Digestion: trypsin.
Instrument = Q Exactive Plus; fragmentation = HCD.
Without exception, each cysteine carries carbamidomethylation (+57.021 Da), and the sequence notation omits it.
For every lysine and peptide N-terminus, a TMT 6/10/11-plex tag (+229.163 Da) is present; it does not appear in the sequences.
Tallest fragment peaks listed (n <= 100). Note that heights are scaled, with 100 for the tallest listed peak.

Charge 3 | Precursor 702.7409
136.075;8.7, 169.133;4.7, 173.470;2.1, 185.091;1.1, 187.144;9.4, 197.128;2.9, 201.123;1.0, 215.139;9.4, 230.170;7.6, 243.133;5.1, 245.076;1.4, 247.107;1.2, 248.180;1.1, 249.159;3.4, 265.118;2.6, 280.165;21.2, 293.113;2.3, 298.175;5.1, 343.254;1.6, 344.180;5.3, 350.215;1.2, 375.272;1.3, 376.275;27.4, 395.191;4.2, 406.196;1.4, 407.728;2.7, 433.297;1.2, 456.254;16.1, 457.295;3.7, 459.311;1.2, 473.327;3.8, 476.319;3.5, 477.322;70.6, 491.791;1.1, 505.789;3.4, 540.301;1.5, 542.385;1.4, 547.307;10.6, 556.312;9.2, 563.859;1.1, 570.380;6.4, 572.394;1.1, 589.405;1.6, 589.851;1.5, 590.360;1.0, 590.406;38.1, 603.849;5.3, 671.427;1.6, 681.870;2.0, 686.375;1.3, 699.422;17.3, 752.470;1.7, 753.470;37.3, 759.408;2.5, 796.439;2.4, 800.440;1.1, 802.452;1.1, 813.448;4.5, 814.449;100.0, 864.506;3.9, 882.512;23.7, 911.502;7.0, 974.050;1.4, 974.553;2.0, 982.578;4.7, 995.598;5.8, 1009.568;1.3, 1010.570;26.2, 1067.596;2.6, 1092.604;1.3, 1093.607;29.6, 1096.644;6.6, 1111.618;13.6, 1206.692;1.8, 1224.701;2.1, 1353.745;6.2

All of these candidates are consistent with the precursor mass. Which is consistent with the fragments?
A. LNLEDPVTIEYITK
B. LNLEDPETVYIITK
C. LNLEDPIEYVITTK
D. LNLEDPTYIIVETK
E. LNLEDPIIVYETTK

A fits best.

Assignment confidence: 99%
Explained peaks:
376.275 y1
477.322 y2
590.406 y3
753.470 y4
882.512 y5
995.598 y6
1096.644 y7
343.254 b1
457.295 b2
570.380 b3
699.422 b4
814.449 b5
911.502 b6
1010.570 b7
1111.618 b8
1224.701 b9
1353.745 b10
459.311 y2-H2O
572.394 y3-H2O
864.506 y5-H2O
589.851 y8-NH3++
796.439 b5-H2O
1093.607 b8-H2O
1206.692 b9-H2O
542.385 a3
671.427 a4
982.578 a7
169.133 int. PV-CO
187.144 int. TI-CO
197.128 int. PV
201.123 int. VT
215.139 int. TI
243.133 int. LE
245.076 int. ED
265.118 int. EY-CO
280.165 int. PVT-H2O
293.113 int. EY
298.175 int. PVT
344.180 int. TIE
406.196 int. IEY
540.301 int. PVTIE
136.075 Y immonium
230.170 tag ion